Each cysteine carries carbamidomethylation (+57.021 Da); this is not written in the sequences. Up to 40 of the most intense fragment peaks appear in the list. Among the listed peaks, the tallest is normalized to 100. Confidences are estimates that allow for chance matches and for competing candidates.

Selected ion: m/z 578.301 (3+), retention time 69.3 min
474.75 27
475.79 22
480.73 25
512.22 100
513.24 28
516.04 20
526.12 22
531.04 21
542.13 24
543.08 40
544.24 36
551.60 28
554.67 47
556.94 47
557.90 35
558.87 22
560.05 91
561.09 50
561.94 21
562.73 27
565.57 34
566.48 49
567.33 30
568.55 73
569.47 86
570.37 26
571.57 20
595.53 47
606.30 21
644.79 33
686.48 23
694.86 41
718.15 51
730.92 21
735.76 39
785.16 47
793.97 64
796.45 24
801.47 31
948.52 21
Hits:
- AAGASWIQFDEPTLVK | 90%
Modified residues: none | Molecular formula: C80H121N19O24 | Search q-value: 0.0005 | Order not shown by the fragments: A1-W6, I7-Q8, E11-V15
Labelled peaks: 686.48 y6, 801.47 y7, 948.52 y8, 474.75 y8^2, 595.53 y10^2, 793.97 b15^2, 526.12 b6-H2O

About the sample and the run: Enzymatic digestion was performed using trypsin. MS/MS fragmentation: CID. Fragment m/z values are accurate only to about 0.5.